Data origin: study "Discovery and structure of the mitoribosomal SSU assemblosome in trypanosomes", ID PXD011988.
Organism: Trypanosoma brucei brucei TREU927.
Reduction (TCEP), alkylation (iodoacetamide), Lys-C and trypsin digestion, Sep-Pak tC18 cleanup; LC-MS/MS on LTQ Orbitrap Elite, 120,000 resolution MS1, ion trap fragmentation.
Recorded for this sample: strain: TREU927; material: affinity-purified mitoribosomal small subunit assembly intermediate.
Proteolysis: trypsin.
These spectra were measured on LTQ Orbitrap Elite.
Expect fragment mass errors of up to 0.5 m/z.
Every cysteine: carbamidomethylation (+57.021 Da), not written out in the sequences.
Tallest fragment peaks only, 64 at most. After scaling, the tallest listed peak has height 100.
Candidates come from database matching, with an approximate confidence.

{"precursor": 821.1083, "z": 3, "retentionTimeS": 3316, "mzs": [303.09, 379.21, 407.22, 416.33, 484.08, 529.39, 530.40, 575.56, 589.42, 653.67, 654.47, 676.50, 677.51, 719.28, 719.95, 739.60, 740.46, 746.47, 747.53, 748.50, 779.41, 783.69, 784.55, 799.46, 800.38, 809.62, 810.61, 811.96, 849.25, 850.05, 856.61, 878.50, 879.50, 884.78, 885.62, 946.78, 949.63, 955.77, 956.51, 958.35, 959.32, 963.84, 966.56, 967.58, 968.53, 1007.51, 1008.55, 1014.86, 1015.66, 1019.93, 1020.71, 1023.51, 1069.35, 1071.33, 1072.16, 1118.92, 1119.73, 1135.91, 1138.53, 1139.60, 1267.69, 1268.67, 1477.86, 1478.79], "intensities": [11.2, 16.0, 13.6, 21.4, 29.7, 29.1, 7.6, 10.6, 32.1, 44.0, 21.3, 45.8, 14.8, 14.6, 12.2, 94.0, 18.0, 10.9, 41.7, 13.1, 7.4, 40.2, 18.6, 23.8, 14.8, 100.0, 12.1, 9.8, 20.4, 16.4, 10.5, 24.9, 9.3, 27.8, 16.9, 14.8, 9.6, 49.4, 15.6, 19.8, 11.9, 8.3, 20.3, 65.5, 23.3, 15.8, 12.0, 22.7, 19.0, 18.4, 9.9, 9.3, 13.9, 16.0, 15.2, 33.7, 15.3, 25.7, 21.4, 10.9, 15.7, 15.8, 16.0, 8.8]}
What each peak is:
| m/z | ion |
|---|---|
| 303.09 | y2 |
| 416.33 | y3 |
| 529.39 | y4 |
| 530.40 | y4 M+1 |
| 653.67 | b12-H2O++ |
| 676.50 | y5 |
| 677.51 | y5 M+1 |
| 739.60 | y12++ |
| 746.47 | y19+++ |
| 747.53 | y6 |
| 748.50 | y6 M+1 |
| 783.69 | b14-H2O++ |
| 856.61 | y14++ |
| 878.50 | y7 |
| 879.50 | y7 M+1 |
| 955.77 | y16++ |
| 966.56 | b9-H2O |
| 1007.51 | y8 |
| 1008.55 | y8 M+1 |
| 1019.93 | y17++ |
| 1023.51 | b18++ |
| 1069.35 | y18++ |
| 1071.33 | b19-H2O++ |
| 1118.92 | y19++ |
| 1138.53 | y9 |
| 1139.60 | y9 M+1 |
| 1267.69 | y10 |
| 1477.86 | y12 |
| 1478.79 | y12 M+1 |
Candidate peptides:
#1 QPVVKPTPHPLEMEMAFLLQR: 99%
Formula: C112H181N29O29S2
Monoisotopic mass: 2460.3021 Da
Backbone bonds with an ion: 15 of 20